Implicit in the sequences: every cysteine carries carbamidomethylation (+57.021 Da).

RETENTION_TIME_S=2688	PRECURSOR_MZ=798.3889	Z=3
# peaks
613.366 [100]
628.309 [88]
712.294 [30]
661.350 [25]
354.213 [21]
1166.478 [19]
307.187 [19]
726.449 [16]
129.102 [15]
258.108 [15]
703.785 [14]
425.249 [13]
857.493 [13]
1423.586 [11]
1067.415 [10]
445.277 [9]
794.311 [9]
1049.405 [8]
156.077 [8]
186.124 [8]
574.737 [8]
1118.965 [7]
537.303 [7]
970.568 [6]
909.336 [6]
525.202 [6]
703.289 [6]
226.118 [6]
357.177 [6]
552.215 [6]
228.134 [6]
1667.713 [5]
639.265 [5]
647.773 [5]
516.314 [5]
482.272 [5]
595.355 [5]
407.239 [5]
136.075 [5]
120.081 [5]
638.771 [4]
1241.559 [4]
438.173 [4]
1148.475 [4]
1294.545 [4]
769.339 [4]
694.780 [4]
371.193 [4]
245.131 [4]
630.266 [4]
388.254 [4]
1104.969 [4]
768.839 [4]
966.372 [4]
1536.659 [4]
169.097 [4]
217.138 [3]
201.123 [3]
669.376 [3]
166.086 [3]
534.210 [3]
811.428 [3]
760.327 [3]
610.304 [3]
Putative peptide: HDNANGGQN[Deamidated]GTVQEIMIPAGKAGL
Chance of being right: 0.98
Modified residues: deamidation on N9
Molecular formula: C99H161N31O36S
Precursor mass error: +0.3 ppm
Backbone bonds with an ion: 15 of 23
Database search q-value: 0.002
Protein match: Far upstream element-binding protein 2 (KHSRP, Q92945)
Organism: Homo sapiens
Neutral mass: 2392.145 Da
Order not fixed by the main ion series: H1-A4, G6-Q8, K21-L24
Fragment assignments: 613.37: y7 | 712.29: b14²⁺ | 354.21: int. PAGK | 1166.48: b12 | 307.19: y7²⁺ | 726.45: y8 | 258.11: int. QE | 703.79: b14-NH3²⁺ | 425.25: int. PAGKA | 857.49: y9 | 1423.59: b14 | 1067.42: b11 | 445.28: y5 | 794.31: b8 | 1049.41: b11-H2O | 186.12: int. GK | 574.74: b12-H2O²⁺ | 970.57: y10 | 909.34: b9 | 525.20: b11-H2O²⁺ | 703.29: b14-H2O²⁺ | 226.12: int. PAG | 357.18: int. VQE | 552.22: b5 | 228.13: int. VQ | 1667.71: b16 | 639.27: b13-NH3²⁺ | 647.77: b13²⁺ | 516.31: y6 | 482.27: int. PAGKAG | 638.77: b13-H2O²⁺ | 438.17: b4 | 1148.48: b12-H2O | 1294.55: b13 | 769.34: b15²⁺ 13C | 371.19: int. QEI | 245.13: int. IM | 388.25: y4 | 768.84: b15²⁺ | 966.37: b10 | 1536.66: b15 | 169.10: int. PA | 217.14: int. IM-CO | 201.12: int. TV | 534.21: b11²⁺ | 760.33: b15-NH3²⁺

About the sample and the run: Organism of origin: Homo sapiens. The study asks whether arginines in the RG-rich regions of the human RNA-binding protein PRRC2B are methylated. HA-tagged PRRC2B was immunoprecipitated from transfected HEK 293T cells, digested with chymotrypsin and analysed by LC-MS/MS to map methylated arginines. Sample conditions: strain: HEK 293T; extract: chymotrypsin digest. The enzyme used for digestion was chymotrypsin. Mass spectrometer Q Exactive, fragmentation HCD.